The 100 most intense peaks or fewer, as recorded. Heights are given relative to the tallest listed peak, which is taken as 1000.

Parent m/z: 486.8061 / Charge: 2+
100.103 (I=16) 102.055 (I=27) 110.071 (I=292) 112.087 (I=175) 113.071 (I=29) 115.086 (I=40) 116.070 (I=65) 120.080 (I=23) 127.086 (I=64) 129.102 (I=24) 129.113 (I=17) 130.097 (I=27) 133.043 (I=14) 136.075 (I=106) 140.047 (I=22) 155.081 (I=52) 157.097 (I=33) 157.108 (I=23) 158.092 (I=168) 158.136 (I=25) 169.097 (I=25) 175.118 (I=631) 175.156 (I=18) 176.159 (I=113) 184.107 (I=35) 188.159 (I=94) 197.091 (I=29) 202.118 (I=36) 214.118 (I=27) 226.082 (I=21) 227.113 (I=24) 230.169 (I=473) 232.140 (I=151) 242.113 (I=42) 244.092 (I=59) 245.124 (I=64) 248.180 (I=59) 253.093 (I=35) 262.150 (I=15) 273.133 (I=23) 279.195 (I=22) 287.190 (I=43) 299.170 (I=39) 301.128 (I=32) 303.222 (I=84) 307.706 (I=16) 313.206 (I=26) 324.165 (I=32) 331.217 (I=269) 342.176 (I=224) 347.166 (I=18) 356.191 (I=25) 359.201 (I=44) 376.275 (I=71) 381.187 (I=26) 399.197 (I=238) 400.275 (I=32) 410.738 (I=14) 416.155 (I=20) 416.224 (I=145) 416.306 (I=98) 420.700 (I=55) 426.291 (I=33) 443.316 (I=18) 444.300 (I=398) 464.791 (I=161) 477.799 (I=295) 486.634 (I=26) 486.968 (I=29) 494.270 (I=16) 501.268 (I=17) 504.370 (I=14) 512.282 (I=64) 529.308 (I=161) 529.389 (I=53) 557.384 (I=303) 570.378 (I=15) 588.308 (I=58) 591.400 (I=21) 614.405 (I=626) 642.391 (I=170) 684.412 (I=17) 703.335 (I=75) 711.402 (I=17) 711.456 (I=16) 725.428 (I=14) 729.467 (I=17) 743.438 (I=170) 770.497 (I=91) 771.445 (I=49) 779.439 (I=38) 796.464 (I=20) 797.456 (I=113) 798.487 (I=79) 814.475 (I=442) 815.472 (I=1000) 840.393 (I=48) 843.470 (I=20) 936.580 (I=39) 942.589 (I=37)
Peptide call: (tmt)-TILGPSR
Confidence: 0.99
Alternatives: nothing close
Modifications: a TMT 6/10/11-plex tag on the N-terminus
Chemical formula: C40[13C]4H78N11[15N]O12
Precursor error: +1.0 ppm
Cleavages seen: 6 of 6
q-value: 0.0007
Protein: Mitochondrial-processing peptidase subunit beta (NEMVEDRAFT_v1g168160, A7S9Y6)
Precursor neutral mass: 971.598 Da
Residues whose order the peaks leave open: none
Fragment annotation: 175.12 y1, 262.15 y2, 359.20 y3, 416.22 y4, 529.31 y5, 642.39 y6, 331.22 b1, 444.30 b2, 557.38 b3, 614.41 b4, 711.46 b5, 798.49 b6, 157.11 y1-H2O, 158.09 y1-NH3, 245.12 y2-NH3, 342.18 y3-NH3, 399.20 y4-NH3, 512.28 y5-NH3, 426.29 b2-H2O, 303.22 a1, 416.31 a2, 529.39 a3, 770.50 a6, 477.80 precursor-H2O^2, 127.09 internal-GP-CO, 155.08 internal-GP, 242.11 internal-GPS, 112.09 imm R-NH3, 129.11 imm R, 230.17 intact tag

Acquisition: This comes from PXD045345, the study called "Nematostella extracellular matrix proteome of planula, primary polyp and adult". The analysed material came from Nematostella vectensis. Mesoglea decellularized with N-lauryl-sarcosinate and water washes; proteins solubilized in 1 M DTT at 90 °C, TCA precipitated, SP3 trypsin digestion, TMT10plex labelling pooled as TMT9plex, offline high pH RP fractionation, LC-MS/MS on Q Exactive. Sample conditions: material: decellularized mesoglea (extracellular matrix). Proteolysis was carried out with trypsin. Instrument for these spectra: Q Exactive.